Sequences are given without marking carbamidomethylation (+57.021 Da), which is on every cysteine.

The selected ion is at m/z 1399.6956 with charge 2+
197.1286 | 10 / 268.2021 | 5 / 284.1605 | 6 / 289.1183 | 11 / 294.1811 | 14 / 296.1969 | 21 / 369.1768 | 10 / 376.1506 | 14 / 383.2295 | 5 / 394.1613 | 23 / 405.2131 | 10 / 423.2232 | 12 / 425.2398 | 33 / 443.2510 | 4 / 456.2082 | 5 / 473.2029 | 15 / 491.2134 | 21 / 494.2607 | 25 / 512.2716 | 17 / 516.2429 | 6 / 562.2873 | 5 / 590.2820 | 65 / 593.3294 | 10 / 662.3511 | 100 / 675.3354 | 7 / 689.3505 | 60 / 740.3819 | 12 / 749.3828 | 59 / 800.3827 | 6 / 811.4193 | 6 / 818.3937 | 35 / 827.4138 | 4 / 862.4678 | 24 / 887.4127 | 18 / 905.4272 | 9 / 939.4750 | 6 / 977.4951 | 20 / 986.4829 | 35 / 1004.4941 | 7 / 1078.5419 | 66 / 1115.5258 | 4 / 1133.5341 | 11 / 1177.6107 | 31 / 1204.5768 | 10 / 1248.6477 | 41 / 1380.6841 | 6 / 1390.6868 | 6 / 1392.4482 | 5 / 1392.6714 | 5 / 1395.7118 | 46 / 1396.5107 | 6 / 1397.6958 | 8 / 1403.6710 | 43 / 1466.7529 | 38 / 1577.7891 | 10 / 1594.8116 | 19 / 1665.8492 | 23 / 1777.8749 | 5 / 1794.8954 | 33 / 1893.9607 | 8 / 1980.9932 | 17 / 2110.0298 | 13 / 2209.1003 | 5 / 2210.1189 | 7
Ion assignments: 294.1811 y2 +FK | 423.2232 y3 +E | 494.2607 y4 +A | 662.3511 y6 +PA | 749.3828 y7 +S | 862.4678 y8 +L | 977.4951 y9 +D | 1078.5419 y10 +T | 1177.6107 y11 +V | 1248.6477 y12 +A | 1395.7118 y13 +F | 1466.7529 y14 +A | 1594.8116 y15 +Q | 1665.8492 y16 +A | 1794.8954 y17 +E | 1893.9607 y18 +V | 1980.9932 y19 +S | 2110.0298 y20 +E | 2209.1003 y21 +V | 394.1613 b3 +(+42.01)-TYS | 491.2134 b4 +P | 590.2820 b5 +V | 689.3505 b6 +V | 818.3937 b7 +E | 905.4272 b8 +S | 1004.4941 b9 +V | 1133.5341 b10 +E | 1204.5768 b11 +A | 1403.6710 b13 +QA | 405.2131 y3-H2O | 1577.7891 y15-NH3 | 1777.8749 y17-NH3 | 289.1183 b2-H2O | 376.1506 b3-H2O | 473.2029 b4-H2O | 800.3827 b7-H2O | 887.4127 b8-H2O | 986.4829 b9-H2O | 1115.5258 b10-H2O | 562.2873 a5 | 1390.6868 precursor-H2O^2 | 197.1286 int. PV | 284.1605 int. SPV | 296.1969 int. PVV | 369.1768 int. PAAE | 383.2295 int. SPVV | 425.2398 int. PVVE | 512.2716 int. PVVES | 516.2429 int. PAAEF | 2210.1189 y21 13C
Proposed peptide: (+42.01)-TYSPVVESVEAQAFAVTDLSPAAEFK
Assignment confidence: 99%
Also possible: -
Modifications: acetylation on the N-terminus; Formula: C127H192N28O43; Intensity explained: 93%; Cleavages seen: 21 of 25; Protein match: Acetylornithine aminotransferase (argD, P73133); Residues: 2-27; Precursor neutral mass: 2797.377 Da; Residues the ladder does not order: T1-S3, P21-A22, F25-K26

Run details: Sample organism: Synechocystis sp. PCC 6803 substr. GT-I. Experimental condition: strain: PCC 6803 substrain GT-I; material: cells; medium: BG-11; setting: turbidostat photobioreactor, artificial day-night light regime, 7% CO2. Proteins were subjected to digestion with trypsin. Measured on Q Exactive HF (HCD).